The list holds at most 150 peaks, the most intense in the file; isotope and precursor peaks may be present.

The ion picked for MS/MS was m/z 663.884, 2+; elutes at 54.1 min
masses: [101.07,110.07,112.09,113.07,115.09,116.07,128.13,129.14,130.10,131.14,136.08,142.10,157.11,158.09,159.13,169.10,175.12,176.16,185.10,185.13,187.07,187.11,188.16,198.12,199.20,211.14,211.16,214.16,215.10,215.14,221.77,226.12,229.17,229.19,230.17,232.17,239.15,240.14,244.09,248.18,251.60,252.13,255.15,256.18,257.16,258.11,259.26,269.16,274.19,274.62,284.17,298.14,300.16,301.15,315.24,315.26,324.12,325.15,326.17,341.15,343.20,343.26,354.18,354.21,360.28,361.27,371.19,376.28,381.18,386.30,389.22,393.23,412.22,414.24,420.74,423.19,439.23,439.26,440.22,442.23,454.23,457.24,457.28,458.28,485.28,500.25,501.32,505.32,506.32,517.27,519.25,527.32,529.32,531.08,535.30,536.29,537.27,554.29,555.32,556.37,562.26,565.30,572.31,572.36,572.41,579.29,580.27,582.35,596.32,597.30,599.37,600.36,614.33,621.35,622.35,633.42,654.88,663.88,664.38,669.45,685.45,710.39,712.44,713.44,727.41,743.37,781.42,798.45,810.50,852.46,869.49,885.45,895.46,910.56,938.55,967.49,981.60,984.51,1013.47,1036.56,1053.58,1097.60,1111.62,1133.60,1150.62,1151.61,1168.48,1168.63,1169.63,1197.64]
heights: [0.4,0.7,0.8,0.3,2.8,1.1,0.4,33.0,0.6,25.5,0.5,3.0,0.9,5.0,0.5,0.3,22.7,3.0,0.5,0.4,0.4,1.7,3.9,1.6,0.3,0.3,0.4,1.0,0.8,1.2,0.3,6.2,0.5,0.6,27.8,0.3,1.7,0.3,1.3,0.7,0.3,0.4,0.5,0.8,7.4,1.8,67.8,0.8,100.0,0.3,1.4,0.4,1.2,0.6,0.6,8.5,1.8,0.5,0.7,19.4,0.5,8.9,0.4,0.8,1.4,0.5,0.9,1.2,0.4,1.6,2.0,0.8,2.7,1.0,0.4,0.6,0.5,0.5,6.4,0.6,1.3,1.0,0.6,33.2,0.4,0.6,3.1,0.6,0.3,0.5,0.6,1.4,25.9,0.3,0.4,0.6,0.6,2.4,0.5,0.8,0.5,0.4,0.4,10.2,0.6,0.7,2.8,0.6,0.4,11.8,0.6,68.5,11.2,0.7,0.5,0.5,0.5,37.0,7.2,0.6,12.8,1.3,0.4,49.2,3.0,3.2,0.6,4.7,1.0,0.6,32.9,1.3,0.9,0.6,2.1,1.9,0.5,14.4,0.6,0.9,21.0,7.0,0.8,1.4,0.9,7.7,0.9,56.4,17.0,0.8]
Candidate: (tmt)-LDAALPQDVR
Confidence in the match: 0.99
Chemical formula: C55[13C]4H100N15[15N]O18; Monoisotopic mass: 1325.7506 Da; Matched intensity: 73%; Bonds covered: 9 of 9; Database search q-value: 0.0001; Protein: Spore photoproduct lyase (splB, P37956); Residues: 254-263; Species: Bacillus subtilis; Neutral mass: 1325.753 Da; Residues the ladder does not order: none
Fragment annotation:
175.12 y1
274.19 y2
389.22 y3
517.27 y4
614.33 y5
727.41 y6
798.45 y7
869.49 y8
984.51 y9
343.26 b1
458.28 b2
529.32 b3
600.36 b4
713.44 b5
810.50 b6
938.55 b7
1053.58 b8
157.11 y1-H2O
158.09 y1-NH3
256.18 y2-H2O
257.16 y2-NH3
500.25 y4-NH3
596.32 y5-H2O
597.30 y5-NH3
710.39 y6-NH3
781.42 y7-NH3
852.46 y8-NH3
967.49 y9-NH3
582.35 b4-H2O
1036.56 b8-NH3
315.26 a1
501.32 a3
572.36 a4
685.45 a5
910.56 a7
654.88 p-H2O²⁺
663.88 p²⁺
185.13 AL internal
187.07 DA internal
187.11 DV-CO internal
198.12 PQ-CO internal
211.14 LP internal
215.10 DV internal
226.12 PQ internal
244.09 QD internal
258.11 DAA internal
341.15 PQD internal
371.19 DAAL internal
440.22 PQDV internal
454.23 LPQD internal
101.07 imm Q
112.09 imm R-NH3
230.17 intact tag
128.13 reporter ion
129.14 reporter ion
131.14 reporter ion
664.38 p²⁺+i

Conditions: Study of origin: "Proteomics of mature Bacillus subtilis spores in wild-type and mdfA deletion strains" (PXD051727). organism=Bacillus subtilis PY79. Sample conditions: strain: PY79; material: mature spores; extract: high pH reversed-phase peptide fraction; fraction: 3. Enzyme used for proteolysis: trypsin. Instrument for these spectra: Orbitrap Fusion.